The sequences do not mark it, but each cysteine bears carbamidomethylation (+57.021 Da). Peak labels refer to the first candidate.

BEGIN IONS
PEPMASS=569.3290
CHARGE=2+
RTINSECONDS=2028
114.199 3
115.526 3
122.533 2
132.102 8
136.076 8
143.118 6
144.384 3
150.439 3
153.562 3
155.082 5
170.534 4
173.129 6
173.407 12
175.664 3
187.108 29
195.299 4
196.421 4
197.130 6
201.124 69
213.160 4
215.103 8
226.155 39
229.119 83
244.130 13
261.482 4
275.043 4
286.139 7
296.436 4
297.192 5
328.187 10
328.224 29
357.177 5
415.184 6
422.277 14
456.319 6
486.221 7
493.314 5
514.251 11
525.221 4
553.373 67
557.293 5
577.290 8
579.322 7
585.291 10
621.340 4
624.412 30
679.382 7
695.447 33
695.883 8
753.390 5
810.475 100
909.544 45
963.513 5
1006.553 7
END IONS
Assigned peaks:
132.102  y1 +L
328.224  y3 +PV
456.319  y4 +K
553.373  y5 +P
624.412  y6 +A
695.447  y7 +A
810.475  y8 +D
909.544  y9 +V
229.119  b2 +DL
328.187  b3 +V
514.251  b5 +DA
585.291  b6 +A
1006.553  b10
213.160  y2-H2O
201.124  a2
557.293  a6
187.108  internal VD-CO
197.130  internal PV
215.103  internal VD
226.155  internal PK
286.139  internal VDA
297.192  internal APK
357.177  internal VDAA
422.277  internal PKPV
Suggested sequence: DLVDAAPKPVL (prob. 99%)
Theoretical neutral mass: 1136.6441 Da; Precursor error: -0.6 ppm; Matched intensity: 80%; Source protein: Large ribosomal subunit protein bL12 (rplL, A0A0D8FXJ3); Protein positions: 95-105; Stretches of unproven order: D1-L2, P9-V10

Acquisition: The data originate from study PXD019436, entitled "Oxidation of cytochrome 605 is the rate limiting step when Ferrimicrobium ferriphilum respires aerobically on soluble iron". The specimen is from Ferrimicrobium acidiphilum DSM 19497. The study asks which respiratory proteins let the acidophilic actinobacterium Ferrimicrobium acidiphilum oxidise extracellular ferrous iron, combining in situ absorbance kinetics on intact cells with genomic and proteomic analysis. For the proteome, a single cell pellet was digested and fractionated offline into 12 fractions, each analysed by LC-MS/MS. Sample conditions: strain: DSM 19497; material: cells. The protein sample was treated with trypsin for digestion. Run on Orbitrap Fusion, fragmented with HCD.